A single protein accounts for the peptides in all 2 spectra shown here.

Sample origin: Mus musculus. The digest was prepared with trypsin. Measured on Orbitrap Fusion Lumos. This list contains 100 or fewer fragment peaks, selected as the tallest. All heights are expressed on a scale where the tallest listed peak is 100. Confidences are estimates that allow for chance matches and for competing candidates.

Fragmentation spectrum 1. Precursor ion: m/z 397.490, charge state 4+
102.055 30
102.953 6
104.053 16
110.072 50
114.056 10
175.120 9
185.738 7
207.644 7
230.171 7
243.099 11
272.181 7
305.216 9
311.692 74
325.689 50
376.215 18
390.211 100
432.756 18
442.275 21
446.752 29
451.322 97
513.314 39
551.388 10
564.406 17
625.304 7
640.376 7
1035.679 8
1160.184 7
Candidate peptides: {"(tmtpro)-HAHELMLK(tmtpro)": 0.99}
Ion assignments:
- Imm-E, 102.055
- Imm-M, 104.053
- Imm-H, 110.072
- intact tag, 305.216
- b3(2+), 325.689
- b4(2+), 390.211
- b1, 442.275
- b5(2+), 446.752
- y1, 451.322
- b2, 513.314
- y2, 564.406

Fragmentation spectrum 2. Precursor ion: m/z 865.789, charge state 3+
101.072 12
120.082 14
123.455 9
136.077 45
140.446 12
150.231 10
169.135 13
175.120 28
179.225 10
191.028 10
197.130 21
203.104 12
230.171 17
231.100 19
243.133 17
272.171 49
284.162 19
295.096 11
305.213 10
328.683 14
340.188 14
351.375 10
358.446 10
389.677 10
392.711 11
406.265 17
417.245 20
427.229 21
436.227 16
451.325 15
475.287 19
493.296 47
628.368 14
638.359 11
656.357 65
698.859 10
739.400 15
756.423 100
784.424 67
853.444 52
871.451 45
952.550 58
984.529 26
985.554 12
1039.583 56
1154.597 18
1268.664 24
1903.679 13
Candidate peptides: {"(tmtpro)-TSYQSLTELNDSPVPLELER": 0.99}
Ion assignments:
- Imm-Q, 101.072
- Imm-Y, 136.077
- internal PV-CO, 169.135
- y1, 175.120
- internal PV, 197.130
- internal TE-CO, 203.104
- internal TE, 231.100
- internal EL, 243.133
- internal SPV, 284.162
- intact tag, 305.213
- internal PLE, 340.188
- b1, 406.265
- y3, 417.245
- b2-H2O, 475.287
- b2, 493.296
- a3, 628.368
- b3-H2O, 638.359
- b3, 656.357
- y6-NH3, 739.400
- y6, 756.423
- b4, 784.424
- b5-H2O, 853.444
- b5, 871.451
- y8, 952.550
- b6, 984.529
- y9, 1039.583
- y10, 1154.597
- y11, 1268.664

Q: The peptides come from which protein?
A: Syntaxin-binding protein 5-like (Stxbp5l, Q5DQR4).

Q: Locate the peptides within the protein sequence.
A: TSYQSLTELNDSPVPLELER (723-742), HAHELMLK (1169-1176).

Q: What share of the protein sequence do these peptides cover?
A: Sequence coverage is 2% (28 of 1185 residues).